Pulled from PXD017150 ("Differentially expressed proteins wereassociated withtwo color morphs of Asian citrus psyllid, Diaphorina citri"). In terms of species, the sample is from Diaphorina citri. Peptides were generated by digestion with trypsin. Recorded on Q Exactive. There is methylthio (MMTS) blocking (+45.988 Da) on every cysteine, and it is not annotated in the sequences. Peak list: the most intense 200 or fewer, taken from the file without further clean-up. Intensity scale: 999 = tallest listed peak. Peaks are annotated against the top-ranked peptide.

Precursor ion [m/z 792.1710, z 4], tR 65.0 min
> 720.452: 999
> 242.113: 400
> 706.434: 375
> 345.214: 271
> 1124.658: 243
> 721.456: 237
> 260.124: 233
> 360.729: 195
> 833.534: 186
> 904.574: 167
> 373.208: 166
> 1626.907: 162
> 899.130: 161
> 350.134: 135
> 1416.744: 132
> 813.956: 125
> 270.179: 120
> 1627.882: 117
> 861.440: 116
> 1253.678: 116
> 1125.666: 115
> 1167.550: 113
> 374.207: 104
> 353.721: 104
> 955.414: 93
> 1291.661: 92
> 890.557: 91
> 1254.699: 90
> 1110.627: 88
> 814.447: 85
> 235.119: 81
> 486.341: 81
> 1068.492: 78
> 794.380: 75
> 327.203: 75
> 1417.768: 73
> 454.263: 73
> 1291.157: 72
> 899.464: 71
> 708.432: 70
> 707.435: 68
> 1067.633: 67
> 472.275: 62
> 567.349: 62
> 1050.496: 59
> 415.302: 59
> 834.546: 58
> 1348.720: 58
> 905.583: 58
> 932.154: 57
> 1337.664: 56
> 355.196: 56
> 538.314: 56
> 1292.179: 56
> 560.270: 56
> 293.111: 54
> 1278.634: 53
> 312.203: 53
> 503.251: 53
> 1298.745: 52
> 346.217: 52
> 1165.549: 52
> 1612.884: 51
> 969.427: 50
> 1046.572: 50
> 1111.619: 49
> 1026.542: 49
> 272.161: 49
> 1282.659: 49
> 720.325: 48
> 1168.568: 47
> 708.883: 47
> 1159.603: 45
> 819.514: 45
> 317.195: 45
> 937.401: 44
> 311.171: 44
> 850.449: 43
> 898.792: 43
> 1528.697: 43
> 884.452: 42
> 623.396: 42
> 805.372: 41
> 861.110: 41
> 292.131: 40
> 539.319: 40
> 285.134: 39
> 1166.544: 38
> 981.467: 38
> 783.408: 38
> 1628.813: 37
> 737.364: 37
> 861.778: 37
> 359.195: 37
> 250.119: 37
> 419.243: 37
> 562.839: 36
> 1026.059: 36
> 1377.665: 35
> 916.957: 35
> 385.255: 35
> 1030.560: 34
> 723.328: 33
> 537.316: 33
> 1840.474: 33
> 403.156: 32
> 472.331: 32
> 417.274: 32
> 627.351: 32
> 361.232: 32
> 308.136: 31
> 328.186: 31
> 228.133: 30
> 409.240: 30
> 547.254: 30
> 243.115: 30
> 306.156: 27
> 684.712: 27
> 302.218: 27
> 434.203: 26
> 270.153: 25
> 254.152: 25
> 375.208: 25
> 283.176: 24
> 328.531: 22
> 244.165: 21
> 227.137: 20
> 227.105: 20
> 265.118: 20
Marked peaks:
ion	m/z
int. PH	235.119
b3-H2O	242.113
b3-H2O iso1	243.115
int. TGI-H2O	254.152
b3	260.124
int. YE-CO	265.118
int. GIV	270.179
int. TGI	272.161
int. GYA	292.131
int. YE	293.111
y2	302.218
int. PHA	306.156
y5++	312.203
int. VLD	328.186
a4	345.214
a4 iso1	346.217
int. YEG	350.134
b4-H2O	355.196
y6++	360.729
y6++ iso1	361.232
b4	373.208
int. PIY	374.207
int. PIY iso1	375.208
y3	415.302
y7++	417.274
int. ALPH	419.243
b5-H2O	454.263
b5	472.275
y4	486.341
int. PIYE	503.251
int. PIYEG	560.270
y10++	562.839
b6-H2O	567.349
y5	623.396
y11++	627.351
y12++	708.883
y6	720.452
y6 iso1	721.456
y14++	813.956
y7	833.534
y24+++	861.110
y24+++ iso1	861.440
y24+++ iso2	861.778
y25+++	898.792
y8	904.574
y8 iso1	905.583
y18++	1026.059
y9	1067.633
y10	1124.658
y10 iso1	1125.666
y24-NH3++	1282.659
y24++	1291.157
y24++ iso1	1291.661
y12	1416.744
y14	1626.907
Assignment: TTGIVLDSGDGVSHTVPIYEGYALPHAILR(+14.02) (prob. 85%)
Mods: methylation on R30; Monoisotopic mass: 3164.6506 Da; Error: +1.4 ppm; Intensity explained: 58%; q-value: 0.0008